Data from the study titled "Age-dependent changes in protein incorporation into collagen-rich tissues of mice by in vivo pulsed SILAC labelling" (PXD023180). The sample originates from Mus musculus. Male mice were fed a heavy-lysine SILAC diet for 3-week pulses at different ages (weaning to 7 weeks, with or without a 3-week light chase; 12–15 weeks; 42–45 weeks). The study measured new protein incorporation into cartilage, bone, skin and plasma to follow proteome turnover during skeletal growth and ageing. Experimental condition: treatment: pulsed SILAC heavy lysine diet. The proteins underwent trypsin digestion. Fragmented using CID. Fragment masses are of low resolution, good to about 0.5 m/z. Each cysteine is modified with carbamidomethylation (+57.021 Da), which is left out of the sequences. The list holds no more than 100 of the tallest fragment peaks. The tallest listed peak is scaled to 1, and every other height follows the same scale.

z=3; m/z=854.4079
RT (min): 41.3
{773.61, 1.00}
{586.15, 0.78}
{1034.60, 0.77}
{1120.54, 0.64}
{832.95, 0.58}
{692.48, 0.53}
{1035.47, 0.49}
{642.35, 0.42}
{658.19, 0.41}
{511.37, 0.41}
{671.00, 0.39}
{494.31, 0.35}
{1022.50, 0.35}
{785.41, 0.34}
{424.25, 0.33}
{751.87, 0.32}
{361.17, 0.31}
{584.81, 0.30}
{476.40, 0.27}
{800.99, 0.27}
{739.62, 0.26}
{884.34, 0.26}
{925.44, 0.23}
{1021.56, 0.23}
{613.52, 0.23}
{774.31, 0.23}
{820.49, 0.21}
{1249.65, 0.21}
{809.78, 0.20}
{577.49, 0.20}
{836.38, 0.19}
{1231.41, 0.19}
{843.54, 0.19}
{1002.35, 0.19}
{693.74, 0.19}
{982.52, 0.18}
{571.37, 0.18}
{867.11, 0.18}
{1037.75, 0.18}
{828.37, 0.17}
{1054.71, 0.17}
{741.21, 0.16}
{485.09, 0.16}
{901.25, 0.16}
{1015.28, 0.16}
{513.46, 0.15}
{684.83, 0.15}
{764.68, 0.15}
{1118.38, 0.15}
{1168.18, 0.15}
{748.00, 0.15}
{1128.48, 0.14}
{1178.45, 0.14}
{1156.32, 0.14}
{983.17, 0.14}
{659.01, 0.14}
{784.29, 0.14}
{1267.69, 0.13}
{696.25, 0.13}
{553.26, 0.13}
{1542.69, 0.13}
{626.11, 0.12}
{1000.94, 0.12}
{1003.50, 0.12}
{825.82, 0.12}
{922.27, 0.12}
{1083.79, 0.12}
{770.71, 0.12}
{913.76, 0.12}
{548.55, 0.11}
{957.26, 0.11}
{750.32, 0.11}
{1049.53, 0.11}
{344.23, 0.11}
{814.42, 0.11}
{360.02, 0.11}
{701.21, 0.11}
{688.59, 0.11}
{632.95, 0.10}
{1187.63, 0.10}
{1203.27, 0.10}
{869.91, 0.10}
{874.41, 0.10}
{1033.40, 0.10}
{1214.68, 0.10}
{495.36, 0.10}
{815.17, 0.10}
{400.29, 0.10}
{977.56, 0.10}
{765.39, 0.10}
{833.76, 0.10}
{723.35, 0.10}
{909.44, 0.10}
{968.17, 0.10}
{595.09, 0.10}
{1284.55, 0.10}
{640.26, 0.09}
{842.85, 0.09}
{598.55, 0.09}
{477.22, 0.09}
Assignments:
y7	785.41
y8 +V	884.34
y9 +H	1021.56
y9 2+	511.37
y12 2+ +AEF	684.83
y18 2+	1034.60
b4	494.31
b11 2+	632.95
b18 2+	1054.71
b6 2+ or b3-H2O	361.17
b4 iso1	495.36
Rank 1: K[Label:13C(6)]PFDPENTEEAEFHVDESTTVK[Label:13C(6)], likely
Precursor neutral mass: 2560.202 Da